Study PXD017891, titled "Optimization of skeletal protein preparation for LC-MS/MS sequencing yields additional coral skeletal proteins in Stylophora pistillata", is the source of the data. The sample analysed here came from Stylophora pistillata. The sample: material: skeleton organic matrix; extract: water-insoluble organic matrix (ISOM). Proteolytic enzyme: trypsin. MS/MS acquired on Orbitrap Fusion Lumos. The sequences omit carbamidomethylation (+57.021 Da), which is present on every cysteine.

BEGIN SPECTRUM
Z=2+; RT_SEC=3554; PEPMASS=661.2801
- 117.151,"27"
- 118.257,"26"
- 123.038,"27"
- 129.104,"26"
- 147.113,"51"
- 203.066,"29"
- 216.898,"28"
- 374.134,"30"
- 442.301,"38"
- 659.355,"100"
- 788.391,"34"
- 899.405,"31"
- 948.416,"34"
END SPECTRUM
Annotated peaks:
147.113 y1 +K
442.301 y4 +PVV
659.355 y6 +GC
788.391 y7 +E
948.416 y8 +C
203.066 b2 +DS
374.134 b4 +GN
129.104 y1-H2O
Peptide: DSGNCEGCPVVK
Confidence: high
Modifications: only the fixed ones
Chemical formula: C51H84N16O21S2
Precursor mass error: +1.4 ppm
Share of listed intensity explained: 71%
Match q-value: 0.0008
Order taken from the database: D1-S2, G3-N4, G7-C8, P9-V11